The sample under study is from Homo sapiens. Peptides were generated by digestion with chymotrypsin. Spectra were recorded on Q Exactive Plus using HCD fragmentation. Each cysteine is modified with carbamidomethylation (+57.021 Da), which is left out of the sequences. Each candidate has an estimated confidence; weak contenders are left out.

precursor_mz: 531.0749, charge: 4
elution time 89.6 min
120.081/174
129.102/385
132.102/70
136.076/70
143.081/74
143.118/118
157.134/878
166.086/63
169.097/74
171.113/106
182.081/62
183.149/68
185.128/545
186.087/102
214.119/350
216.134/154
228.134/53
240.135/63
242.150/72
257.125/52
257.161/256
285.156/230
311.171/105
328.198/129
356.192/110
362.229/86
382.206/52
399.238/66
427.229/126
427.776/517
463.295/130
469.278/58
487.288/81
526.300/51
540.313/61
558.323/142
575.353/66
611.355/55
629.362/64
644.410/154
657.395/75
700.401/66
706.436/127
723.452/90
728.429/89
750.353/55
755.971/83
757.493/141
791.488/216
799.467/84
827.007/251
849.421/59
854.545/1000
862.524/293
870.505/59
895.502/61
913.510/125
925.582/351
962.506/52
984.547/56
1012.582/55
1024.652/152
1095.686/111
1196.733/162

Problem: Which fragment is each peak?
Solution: 132.102 is y1 +L; 644.410 is y5; 757.493 is y6 +I; 854.545 is y7 +P; 427.776 is y7++; 925.582 is y8 +A; 463.295 is y8++; 1024.652 is y9 +V; 1095.686 is y10 +A; 1196.733 is y11 +T; 706.436 is y13++ +SK; 755.971 is y14++ +V; 791.488 is y15++ +A; 827.007 is y16++ +A; 862.524 is y17++ +A; 575.353 is y17+++; 185.128 is b2 +LA; 242.150 is b3 +G; 469.278 is b6 +GVA; 540.313 is b7 +A; 611.355 is b8 +A; 157.134 is a2; 143.081 is AA internal; 143.118 is VA-CO internal; 169.097 is AP internal; 171.113 is VA internal; 186.087 is AGG internal; 214.119 is GGV internal; 216.134 is SK internal; 228.134 is GVA internal; 285.156 is AGGV internal; 399.238 is IER internal; 723.452 is PIERVK internal

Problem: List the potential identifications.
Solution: LAGGVAAAVSKTAVAPIERVKL - confident, 99%

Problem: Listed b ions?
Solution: b2, b3, b6, b7 and b8.